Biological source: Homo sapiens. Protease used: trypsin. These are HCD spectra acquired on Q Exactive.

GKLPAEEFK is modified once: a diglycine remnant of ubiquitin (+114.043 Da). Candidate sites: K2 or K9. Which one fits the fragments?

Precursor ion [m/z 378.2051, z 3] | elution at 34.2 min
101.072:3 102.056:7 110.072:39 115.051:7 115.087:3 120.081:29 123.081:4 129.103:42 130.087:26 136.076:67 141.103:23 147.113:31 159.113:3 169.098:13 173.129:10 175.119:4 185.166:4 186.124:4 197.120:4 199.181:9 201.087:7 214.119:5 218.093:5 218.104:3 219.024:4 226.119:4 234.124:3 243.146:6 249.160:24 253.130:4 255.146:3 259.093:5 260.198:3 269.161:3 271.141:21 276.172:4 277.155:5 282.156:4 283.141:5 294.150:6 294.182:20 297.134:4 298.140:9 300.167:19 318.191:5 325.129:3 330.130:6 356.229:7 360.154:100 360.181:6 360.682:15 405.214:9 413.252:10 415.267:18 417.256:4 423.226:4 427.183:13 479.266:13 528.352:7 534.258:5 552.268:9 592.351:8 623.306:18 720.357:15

The assignment to K2 agrees with y1+ at 147.113, y2+ at 294.182 and b2+ at 300.167, while the assignment to K9 does not. The site is K2, that is, GK[GG]LPAEEFK.

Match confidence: 0.99
What each peak is: immonium E at 102.056, immonium F at 120.081, y1-H2O+ at 129.103, y1-NH3+ at 130.087, y1+ at 147.113, y2-H2O+ at 276.172, y2-NH3+ at 277.155, b2-H2O+ at 282.156, b2-NH3+ at 283.141, y2+ at 294.182, internal-PAE at 298.140, b2+ at 300.167, internal-AEE at 330.130, y6++ at 360.682, y3-H2O+ at 405.214, b3+ at 413.252, y3+ at 423.226, internal-PAEE at 427.183, y4-H2O+ at 534.258, y4+ at 552.268, y5+ at 623.306, y6+ at 720.357